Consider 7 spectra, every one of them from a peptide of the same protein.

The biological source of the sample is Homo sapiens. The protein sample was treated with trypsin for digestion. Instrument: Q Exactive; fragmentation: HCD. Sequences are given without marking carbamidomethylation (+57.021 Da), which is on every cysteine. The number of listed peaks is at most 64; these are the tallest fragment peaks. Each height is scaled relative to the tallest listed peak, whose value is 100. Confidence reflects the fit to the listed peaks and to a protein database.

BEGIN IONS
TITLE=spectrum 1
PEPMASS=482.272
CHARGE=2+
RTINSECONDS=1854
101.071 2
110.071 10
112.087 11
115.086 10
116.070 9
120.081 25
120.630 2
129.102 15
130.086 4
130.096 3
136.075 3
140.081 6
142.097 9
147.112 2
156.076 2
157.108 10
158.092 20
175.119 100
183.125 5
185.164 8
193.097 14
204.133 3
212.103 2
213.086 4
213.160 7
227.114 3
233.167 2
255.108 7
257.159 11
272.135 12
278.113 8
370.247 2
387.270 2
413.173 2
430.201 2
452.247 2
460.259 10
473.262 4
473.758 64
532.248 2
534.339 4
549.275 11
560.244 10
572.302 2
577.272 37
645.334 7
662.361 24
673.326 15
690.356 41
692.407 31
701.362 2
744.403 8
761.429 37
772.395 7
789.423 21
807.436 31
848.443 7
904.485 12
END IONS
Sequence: RDGTFLVR
Confidence: 99%
Annotated peaks: 112.087 Imm-R-NH3, 120.081 Imm-F, 157.108 y1-H2O+, 158.092 y1-NH3+, 175.119 y1+, 185.164 int LV-CO, 213.160 int LV, 255.108 b2-NH3+, 257.159 y2-NH3+, 272.135 b2+, 370.247 y3-NH3+, 387.270 y3+, 413.173 b4-NH3+, 430.201 b4+, 473.262 parent-H2O++, 473.758 parent-NH3++, 534.339 y4+, 549.275 a5+, 560.244 b5-NH3+, 577.272 b5+, 662.361 a6+, 673.326 b6-NH3+, 690.356 b6+, 692.407 y6+, 761.429 a7+, 772.395 b7-NH3+, 789.423 b7+, 807.436 y7+

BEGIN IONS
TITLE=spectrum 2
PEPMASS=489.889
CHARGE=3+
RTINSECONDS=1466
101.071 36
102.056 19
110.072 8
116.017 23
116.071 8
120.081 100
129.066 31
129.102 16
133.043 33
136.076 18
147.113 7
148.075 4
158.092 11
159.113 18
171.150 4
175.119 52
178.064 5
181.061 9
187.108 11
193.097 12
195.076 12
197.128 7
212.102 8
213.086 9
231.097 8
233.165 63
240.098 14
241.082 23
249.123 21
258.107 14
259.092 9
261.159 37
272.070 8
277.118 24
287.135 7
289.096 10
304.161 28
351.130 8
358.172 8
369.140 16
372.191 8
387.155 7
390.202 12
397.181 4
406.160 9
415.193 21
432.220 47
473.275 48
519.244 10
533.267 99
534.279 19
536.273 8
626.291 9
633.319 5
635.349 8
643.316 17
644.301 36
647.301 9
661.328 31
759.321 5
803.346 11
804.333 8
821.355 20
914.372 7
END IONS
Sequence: IFEEQCQTQER
Confidence: 99%
Annotated peaks: 101.071 Imm-Q, 102.056 Imm-E, 120.081 Imm-F, 133.043 Imm-C(cam), 158.092 y1-NH3+, 175.119 y1+, 231.097 int EE-CO, 233.165 a2+, 240.098 int EQ-H2O, 241.082 int EE-H2O, 249.123 int FE-CO, 258.107 int EQ, 259.092 int EE, 261.159 b2+, 277.118 int FE, 287.135 y2-NH3+, 289.096 int QC, 304.161 y2+, 358.172 int QTQ, 372.191 b3-H2O+, 390.202 b3+, 406.160 int FEE, 415.193 y3-NH3+, 432.220 y3+, 519.244 b4+, 533.267 y4+, 643.316 y5-H2O+, 644.301 y5-NH3+, 647.301 b5+, 661.328 y5+, 803.346 y6-H2O+, 804.333 y6-NH3+, 821.355 y6+

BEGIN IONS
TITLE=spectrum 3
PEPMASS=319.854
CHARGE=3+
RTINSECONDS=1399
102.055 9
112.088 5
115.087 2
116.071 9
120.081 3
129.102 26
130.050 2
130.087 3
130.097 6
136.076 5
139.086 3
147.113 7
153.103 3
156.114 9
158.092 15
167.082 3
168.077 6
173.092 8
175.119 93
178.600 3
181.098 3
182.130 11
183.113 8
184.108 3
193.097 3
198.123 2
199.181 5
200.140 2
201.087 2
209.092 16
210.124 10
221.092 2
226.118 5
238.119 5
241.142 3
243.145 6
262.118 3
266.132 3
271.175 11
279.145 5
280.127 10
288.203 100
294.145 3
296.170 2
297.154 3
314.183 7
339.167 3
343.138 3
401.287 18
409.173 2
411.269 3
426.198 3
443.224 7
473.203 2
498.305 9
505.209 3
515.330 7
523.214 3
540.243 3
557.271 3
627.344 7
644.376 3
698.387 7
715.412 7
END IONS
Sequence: NKAENLLR
Confidence: 99%
Annotated peaks: 102.055 Imm-E, 112.088 Imm-R-NH3, 158.092 y1-NH3+, 173.092 int AE-CO, 175.119 y1+, 200.140 int KA, 201.087 int AE, 226.118 b2-NH3+, 243.145 b2+, 271.175 y2-NH3+, 288.203 y2+, 296.170 b3-H2O+, 297.154 b3-NH3+, 314.183 b3+, 401.287 y3+, 426.198 b4-NH3+, 443.224 b4+, 498.305 y4-NH3+, 515.330 y4+, 540.243 b5-NH3+, 557.271 b5+, 627.344 y5-NH3+, 644.376 y5+, 698.387 y6-NH3+, 715.412 y6+

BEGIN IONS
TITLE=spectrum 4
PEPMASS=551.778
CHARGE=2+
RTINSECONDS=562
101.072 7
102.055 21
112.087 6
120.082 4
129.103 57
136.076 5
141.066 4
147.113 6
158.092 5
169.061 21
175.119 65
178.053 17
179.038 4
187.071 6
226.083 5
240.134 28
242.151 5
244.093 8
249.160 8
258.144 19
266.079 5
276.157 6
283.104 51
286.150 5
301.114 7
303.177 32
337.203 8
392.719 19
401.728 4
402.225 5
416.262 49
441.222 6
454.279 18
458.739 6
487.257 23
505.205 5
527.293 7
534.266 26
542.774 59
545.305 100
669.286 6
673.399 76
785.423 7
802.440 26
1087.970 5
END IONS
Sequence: EGNEKEIQR
Confidence: 99%
Annotated peaks: 101.072 Imm-Q, 102.055 a1+, 112.087 Imm-R-NH3, 158.092 y1-NH3+, 169.061 b2-H2O+, 175.119 y1+, 187.071 b2+, 226.083 int NE-H2O, 240.134 int EK-H2O, 242.151 int IQ, 244.093 int NE, 258.144 int EK, 283.104 b3-H2O+, 286.150 y2-NH3+, 301.114 b3+, 303.177 y2+, 337.203 y5++, 392.719 y6-H2O++, 401.728 y6++, 416.262 y3+, 487.257 y8++, 527.293 y4-H2O+, 542.774 parent-H2O++, 545.305 y4+, 669.286 b6-H2O+, 673.399 y5+, 785.423 y6-NH3+, 802.440 y6+

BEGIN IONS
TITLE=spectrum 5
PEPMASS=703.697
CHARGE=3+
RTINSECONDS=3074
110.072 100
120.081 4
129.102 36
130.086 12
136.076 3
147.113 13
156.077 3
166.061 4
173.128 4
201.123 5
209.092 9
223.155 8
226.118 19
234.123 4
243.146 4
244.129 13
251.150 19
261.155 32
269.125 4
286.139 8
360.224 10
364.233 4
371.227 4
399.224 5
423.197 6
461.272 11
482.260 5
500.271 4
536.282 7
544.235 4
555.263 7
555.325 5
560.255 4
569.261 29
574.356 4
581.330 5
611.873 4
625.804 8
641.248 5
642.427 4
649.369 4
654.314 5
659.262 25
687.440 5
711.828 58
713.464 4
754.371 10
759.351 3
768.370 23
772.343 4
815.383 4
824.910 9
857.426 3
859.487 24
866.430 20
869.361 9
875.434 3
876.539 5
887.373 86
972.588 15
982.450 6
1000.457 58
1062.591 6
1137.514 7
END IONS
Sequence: EREEDIDLHLGDILTVNK
Confidence: 99%
Annotated peaks: 110.072 Imm-H, 129.102 y1-H2O+, 130.086 y1-NH3+, 147.113 y1+, 173.128 int TV-CO, 201.123 int TV, 223.155 int LH-CO, 243.146 y2-H2O+, 244.129 y2-NH3+, 251.150 int LH, 261.155 y2+, 269.125 b2-NH3+, 286.139 int LGD, 360.224 y3+, 364.233 int LHL, 399.224 int LGDI, 423.197 int HLGD, 461.272 y4+, 544.235 b4+, 560.255 b9-H2O++, 569.261 b9++, 574.356 y5+, 625.804 b10++, 641.248 b5-H2O+, 654.314 b11++, 659.262 b5+, 687.440 y6+, 711.828 b12++, 768.370 b13++, 772.343 b6+, 824.910 b14++, 859.487 y8+, 866.430 b15-H2O++, 869.361 b7-H2O+, 875.434 b15++, 887.373 b7+, 982.450 b8-H2O+, 1000.457 b8+, 1137.514 b9+

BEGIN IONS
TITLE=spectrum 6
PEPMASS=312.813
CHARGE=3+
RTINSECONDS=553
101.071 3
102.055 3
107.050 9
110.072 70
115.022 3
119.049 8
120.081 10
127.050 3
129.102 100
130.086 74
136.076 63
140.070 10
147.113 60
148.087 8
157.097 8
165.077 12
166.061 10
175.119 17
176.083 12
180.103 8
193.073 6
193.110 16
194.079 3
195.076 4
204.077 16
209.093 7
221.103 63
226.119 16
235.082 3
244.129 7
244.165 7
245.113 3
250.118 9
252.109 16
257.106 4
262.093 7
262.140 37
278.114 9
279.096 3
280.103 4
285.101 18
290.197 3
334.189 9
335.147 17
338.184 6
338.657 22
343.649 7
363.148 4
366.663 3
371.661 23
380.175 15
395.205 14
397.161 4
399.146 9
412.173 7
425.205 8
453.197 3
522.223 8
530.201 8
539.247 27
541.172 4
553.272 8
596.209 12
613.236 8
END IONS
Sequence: IM(ox)HNYDK
Confidence: 99%
Annotated peaks: 110.072 Imm-H, 129.102 y1-H2O+, 130.086 y1-NH3+, 136.076 Imm-Y, 147.113 y1+, 244.129 y2-H2O+, 245.113 y2-NH3+, 250.118 int NY-CO, 252.109 int HN, 257.106 int M(ox)H-CO, 262.140 y2+, 278.114 int NY, 279.096 int YD, 285.101 int M(ox)H, 334.189 b3-CH4SO+, 338.657 y5++, 380.175 b3-H2O+, 399.146 int M(ox)HN, 412.173 y6++, 425.205 y3+, 522.223 y4-NH3+, 530.201 int HNYD, 539.247 y4+

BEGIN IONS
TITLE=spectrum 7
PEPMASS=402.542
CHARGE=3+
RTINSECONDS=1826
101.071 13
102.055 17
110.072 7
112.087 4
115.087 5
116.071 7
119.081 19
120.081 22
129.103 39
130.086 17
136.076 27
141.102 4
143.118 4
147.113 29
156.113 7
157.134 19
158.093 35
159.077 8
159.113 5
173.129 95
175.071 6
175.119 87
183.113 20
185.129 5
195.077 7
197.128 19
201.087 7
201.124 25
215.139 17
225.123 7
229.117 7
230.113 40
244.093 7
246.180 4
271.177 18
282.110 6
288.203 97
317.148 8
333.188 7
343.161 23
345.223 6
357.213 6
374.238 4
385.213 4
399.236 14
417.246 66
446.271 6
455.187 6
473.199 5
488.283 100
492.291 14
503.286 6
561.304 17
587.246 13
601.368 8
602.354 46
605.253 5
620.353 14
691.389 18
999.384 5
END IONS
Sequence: TQSSSNLAELR
Confidence: 99%
Annotated peaks: 101.071 Imm-Q, 102.055 Imm-E, 112.087 Imm-R-NH3, 157.134 int LA-CO, 158.093 y1-NH3+, 175.071 int SS, 175.119 y1+, 185.129 int LA, 201.087 int AE, 230.113 b2+, 271.177 y2-NH3+, 288.203 y2+, 317.148 b3+, 399.236 y3-H2O+, 417.246 y3+, 473.199 b5-H2O+, 488.283 y4+, 587.246 b6-H2O+, 601.368 y5+, 605.253 b6+

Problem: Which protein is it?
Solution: Phosphatidylinositol 3-kinase regulatory subunit alpha (PIK3R1, P27986).

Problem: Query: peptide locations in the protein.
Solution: EREEDIDLHLGDILTVNK (17-34), TQSSSNLAELR (152-162), IFEEQCQTQER (493-503), EGNEKEIQR (515-523), IMHNYDK (524-530), NKAENLLR (632-639), RDGTFLVR (642-649).

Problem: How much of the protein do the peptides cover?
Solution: 10%, that is 72 of 724 residues.